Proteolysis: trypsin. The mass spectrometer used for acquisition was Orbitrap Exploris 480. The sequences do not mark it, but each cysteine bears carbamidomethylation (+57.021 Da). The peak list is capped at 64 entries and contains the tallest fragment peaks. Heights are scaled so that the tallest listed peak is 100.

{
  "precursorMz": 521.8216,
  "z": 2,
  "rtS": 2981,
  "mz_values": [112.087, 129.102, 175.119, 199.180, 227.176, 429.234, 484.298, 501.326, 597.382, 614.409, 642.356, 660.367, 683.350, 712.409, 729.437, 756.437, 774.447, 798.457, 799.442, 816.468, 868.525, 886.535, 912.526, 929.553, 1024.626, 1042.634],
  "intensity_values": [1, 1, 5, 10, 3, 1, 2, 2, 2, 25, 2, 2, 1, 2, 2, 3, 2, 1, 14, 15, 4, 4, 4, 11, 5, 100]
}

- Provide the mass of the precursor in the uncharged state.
  First m/z − 1.00728, then × 2: 1041.629 Da.

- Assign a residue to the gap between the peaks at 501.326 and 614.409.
  Gap 113.083: leucine or isoleucine (L/I), residue mass 113.084.

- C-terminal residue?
  R = arginine.

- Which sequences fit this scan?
  IISDLGLRR
Conf.: near certain

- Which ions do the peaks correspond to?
  1042.634 precursor+, 614.409 y5+, 816.468 y7+, 799.442 y7-NH3+, 929.553 y8+, 199.180 a2+, 175.119 y1+, 868.525 b8+, 912.526 y8-NH3+, 227.176 b2+, 597.382 y5-NH3+, 729.437 y6+, 484.298 y4-NH3+, 712.409 y6-NH3+, 501.326 y4+, 798.457 y7-H2O+, 429.234 b4+, 112.087 immonium R-NH3

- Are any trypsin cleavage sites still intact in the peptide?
  1 missed: after R8.

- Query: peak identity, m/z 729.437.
  Peak m/z 729.437 -> y6+: the last 6 residues (DLGLRR), charge 1+.

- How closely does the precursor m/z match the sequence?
  Theoretical m/z 521.8220; mass error -0.8 ppm.